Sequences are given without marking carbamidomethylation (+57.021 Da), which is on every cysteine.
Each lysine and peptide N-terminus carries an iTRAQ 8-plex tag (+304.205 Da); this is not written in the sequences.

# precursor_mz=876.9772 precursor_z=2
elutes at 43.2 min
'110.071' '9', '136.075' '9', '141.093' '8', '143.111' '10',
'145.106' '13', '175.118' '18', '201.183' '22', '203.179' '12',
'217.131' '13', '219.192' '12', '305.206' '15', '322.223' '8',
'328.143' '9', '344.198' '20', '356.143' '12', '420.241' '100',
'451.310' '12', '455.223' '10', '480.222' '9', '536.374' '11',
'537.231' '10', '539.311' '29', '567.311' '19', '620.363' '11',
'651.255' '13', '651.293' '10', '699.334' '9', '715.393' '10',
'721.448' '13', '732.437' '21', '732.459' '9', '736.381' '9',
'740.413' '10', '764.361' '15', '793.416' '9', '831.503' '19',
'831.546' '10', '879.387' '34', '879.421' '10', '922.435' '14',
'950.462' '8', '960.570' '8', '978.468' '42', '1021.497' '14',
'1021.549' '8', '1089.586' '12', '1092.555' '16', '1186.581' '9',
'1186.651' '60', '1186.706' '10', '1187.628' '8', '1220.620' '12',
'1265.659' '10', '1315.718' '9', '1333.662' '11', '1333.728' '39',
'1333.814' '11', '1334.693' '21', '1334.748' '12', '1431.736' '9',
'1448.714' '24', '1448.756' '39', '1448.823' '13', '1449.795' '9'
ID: DFPEEVPFVITR (almost certain)
Formula: C75[13C]7H125N18[15N]O23
Theoretical neutral mass: 1751.9401 Da
Explained intensity: 40%
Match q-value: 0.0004
Protein match: GEM interacting protein (GMIP, A0ABI8AQX1)
Precursor neutral mass: 1751.940 Da
Peak assignments:
'110.071' '9' = unassigned, '136.075' '9' = unassigned, '141.093' '8' = unassigned, '143.111' '10' = unassigned,
'145.106' '13' = unassigned, '175.118' '18' = y1, '201.183' '22' = unassigned, '203.179' '12' = unassigned,
'217.131' '13' = unassigned, '219.192' '12' = unassigned, '305.206' '15' = unassigned, '322.223' '8' = unassigned,
'328.143' '9' = unassigned, '344.198' '20' = VPF internal, '356.143' '12' = unassigned, '420.241' '100' = b1,
'451.310' '12' = unassigned, '455.223' '10' = unassigned, '480.222' '9' = unassigned, '536.374' '11' = unassigned,
'537.231' '10' = unassigned, '539.311' '29' = a2, '567.311' '19' = b2, '620.363' '11' = unassigned,
'651.255' '13' = unassigned, '651.293' '10' = unassigned, '699.334' '9' = PEEVPF internal, '715.393' '10' = unassigned,
'721.448' '13' = unassigned, '732.437' '21' = y6, '732.459' '9' = unassigned, '736.381' '9' = unassigned,
'740.413' '10' = unassigned, '764.361' '15' = unassigned, '793.416' '9' = b4, '831.503' '19' = y7,
'831.546' '10' = unassigned, '879.387' '34' = unassigned, '879.421' '10' = unassigned, '922.435' '14' = b5,
'950.462' '8' = unassigned, '960.570' '8' = y8, '978.468' '42' = unassigned, '1021.497' '14' = b6,
'1021.549' '8' = unassigned, '1089.586' '12' = y9, '1092.555' '16' = unassigned, '1186.581' '9' = unassigned,
'1186.651' '60' = y10, '1186.706' '10' = unassigned, '1187.628' '8' = unassigned, '1220.620' '12' = unassigned,
'1265.659' '10' = b8, '1315.718' '9' = y11-H2O, '1333.662' '11' = unassigned, '1333.728' '39' = y11,
'1333.814' '11' = unassigned, '1334.693' '21' = unassigned, '1334.748' '12' = unassigned, '1431.736' '9' = unassigned,
'1448.714' '24' = unassigned, '1448.756' '39' = unassigned, '1448.823' '13' = unassigned, '1449.795' '9' = unassigned

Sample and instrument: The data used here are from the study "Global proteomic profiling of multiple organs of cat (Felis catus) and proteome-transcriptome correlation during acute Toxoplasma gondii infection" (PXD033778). Sampled organism(s): Felis catus. Experimental condition: time: 7 days post-infection. Protease: trypsin. Analysis was carried out on TripleTOF 5600.